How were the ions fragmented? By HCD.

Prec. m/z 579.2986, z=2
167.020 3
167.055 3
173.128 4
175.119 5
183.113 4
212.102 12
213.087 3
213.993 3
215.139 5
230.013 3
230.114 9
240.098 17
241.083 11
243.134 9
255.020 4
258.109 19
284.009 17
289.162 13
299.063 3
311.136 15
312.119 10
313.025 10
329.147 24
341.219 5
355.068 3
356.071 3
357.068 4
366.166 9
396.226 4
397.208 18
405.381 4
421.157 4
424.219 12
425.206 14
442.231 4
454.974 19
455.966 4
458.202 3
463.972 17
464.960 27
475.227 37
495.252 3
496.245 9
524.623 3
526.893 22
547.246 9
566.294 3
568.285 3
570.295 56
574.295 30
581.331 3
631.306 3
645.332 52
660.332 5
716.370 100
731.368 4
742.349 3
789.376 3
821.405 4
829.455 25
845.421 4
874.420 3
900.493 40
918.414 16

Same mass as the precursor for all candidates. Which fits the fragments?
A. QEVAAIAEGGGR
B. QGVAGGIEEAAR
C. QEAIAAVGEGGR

Selected: C, QEAIAAVGEGGR. Ion types: b and y; matched: 5 for A, 1 for B and 11 for C.

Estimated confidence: 99%
Annotation: 175.119 [y1]; 289.162 [y3]; 475.227 [y5]; 574.295 [y6]; 645.332 [y7]; 716.370 [y8]; 829.455 [y9]; 900.493 [y10]; 258.109 [b2]; 329.147 [b3]; 442.231 [b4]; 458.202 [y5-NH3]; 240.098 [b2-H2O]; 241.083 [b2-NH3]; 311.136 [b3-H2O]; 312.119 [b3-NH3]; 424.219 [b4-H2O]; 425.206 [b4-NH3]; 495.252 [b5-H2O]; 496.245 [b5-NH3]; 566.294 [b6-H2O]; 230.114 [a2]; 570.295 [prec-H2O²⁺]